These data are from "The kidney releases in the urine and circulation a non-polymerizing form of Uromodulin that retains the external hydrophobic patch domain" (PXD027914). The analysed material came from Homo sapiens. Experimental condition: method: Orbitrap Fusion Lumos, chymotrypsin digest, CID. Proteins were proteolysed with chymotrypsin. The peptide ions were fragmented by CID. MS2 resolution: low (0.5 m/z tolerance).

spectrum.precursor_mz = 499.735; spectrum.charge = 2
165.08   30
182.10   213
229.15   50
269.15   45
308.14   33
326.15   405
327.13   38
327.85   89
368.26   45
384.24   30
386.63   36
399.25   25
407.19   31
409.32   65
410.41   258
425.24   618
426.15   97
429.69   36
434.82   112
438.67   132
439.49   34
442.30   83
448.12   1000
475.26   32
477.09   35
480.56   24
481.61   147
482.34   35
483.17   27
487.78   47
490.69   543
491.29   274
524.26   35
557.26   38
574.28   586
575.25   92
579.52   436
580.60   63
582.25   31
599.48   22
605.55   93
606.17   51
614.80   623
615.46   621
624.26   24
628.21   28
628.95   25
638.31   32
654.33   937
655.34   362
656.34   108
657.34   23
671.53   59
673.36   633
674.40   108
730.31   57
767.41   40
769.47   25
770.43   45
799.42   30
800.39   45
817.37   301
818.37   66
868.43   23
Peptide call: TC[Carbamidomethyl]VNVVGSY (near certain, 99%)
Modifications: carbamidomethylation on C2; Monoisotopic mass: 997.4539 Da; Organism: Homo sapiens; Observed mass: 997.455 Da; Cleavage: one end was not made by the enzyme; Order not fixed by the main ion series: T1-V3
Interpreted peaks: 673.36 b6; 425.24 y4; 574.28 b5; 490.69 precursor-H2O++; 326.15 y3; 817.37 b8; 182.10 y1; 674.40 b6 isotope; 426.15 y4 isotope; 575.25 b5 isotope; 818.37 b8 isotope; 730.31 b7; 269.15 y2; 800.39 b8-NH3; 557.26 b5-NH3; 524.26 y5; 308.14 y3-H2O; 638.31 y6; 475.26 b4; 407.19 y4-H2O; 799.42 b8-H2O